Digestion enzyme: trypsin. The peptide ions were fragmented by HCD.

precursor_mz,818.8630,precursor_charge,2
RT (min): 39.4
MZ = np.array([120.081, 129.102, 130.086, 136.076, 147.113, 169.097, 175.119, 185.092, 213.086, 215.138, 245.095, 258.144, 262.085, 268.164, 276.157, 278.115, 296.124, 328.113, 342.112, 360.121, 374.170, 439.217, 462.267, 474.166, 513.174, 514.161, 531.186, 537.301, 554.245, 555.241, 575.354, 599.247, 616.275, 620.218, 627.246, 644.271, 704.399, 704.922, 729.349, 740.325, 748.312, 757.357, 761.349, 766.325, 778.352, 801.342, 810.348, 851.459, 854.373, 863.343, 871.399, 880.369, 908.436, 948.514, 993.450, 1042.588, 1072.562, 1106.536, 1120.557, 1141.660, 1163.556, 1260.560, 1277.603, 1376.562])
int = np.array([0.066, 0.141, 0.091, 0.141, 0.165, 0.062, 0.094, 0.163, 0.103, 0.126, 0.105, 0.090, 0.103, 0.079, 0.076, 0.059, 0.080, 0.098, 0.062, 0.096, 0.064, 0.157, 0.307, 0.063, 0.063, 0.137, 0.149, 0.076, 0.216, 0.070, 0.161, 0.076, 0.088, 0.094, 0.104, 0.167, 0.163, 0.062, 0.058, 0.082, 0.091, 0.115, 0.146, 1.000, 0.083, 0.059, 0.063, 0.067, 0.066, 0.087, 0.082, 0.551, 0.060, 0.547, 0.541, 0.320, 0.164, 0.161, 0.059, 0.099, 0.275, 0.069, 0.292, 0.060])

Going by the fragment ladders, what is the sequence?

With m/z 818.8630 and charge 2+, the precursor has a neutral mass of 1635.711 Da.

y ions: C-terminus first, starting mass water plus a proton (19.018):
y1 147.113: +128.095 = K
y2 276.157: +129.044 = E
y3 439.217: +163.060 = Y
y4 554.245: +115.028 = D
y6 766.325: +212.080 = tentatively D + P, order unknown
y7 880.369: +114.044 = N
y8 993.450: +113.081 = L/I
y9 1106.536: +113.086 = L/I
y10 1163.556: +57.020 = G
y11 1277.603: +114.047 = N
The last y ion falls 359.12 short of MH+, which corresponds to a gap, not read here

b ions: N-terminus first, starting mass one proton (1.007):
b2 213.086: +212.079 = tentatively D + P, order unknown
b3 360.121: +147.035 = M(+15.99)
b4 474.166: +114.045 = N
b5 531.186: +57.020 = G
b6 644.271: +113.085 = L/I
b7 757.357: +113.086 = L/I
b8 871.399: +114.042 = N

These steps get as far as [gap 212.079]M[+15.9949]NGLLN[gap 212.080]DYEK, leaving the gaps open. Each L may be isoleucine.

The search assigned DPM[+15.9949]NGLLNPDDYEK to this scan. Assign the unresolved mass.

212.079 Da is DP, whose residues add up to 212.080.
212.080 Da is PD, whose residues add up to 212.080.
Its calculated mass is 1635.709 Da, and the precursor gives 1635.711.

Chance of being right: 0.99
Annotated peaks: y1 = 147.11, y2 = 276.16, y3 = 439.22, y4 = 554.25, y6 = 766.33, y7 = 880.37, y8 = 993.45, y9 = 1106.54, y10 = 1163.56, y11 = 1277.60, y13(2+) = 761.35, b2 = 213.09, b3 = 360.12, b4 = 474.17, b5 = 531.19, b6 = 644.27, b7 = 757.36, b8 = 871.40, y1-H2O = 129.10, y1-NH3 = 130.09, y2-H2O = 258.14, y6-H2O = 748.31, y7-NH3 = 863.34, y11-NH3 = 1260.56, y13-CH4SO(2+) = 729.35, b3-CH4SO = 296.12, b3-H2O = 342.11, b5-H2O = 513.17, b5-NH3 = 514.16, b6-NH3 = 627.25, b7-NH3 = 740.33, b8-NH3 = 854.37, a2 = 185.09, a6 = 616.28, parent-NH3(2+) = 810.35, int(PM[+15.9949]) = 245.10, int(M[+15.9949]N) = 262.09, int(PDD) = 328.11, int(PDDYE) = 620.22, imm. Y = 136.08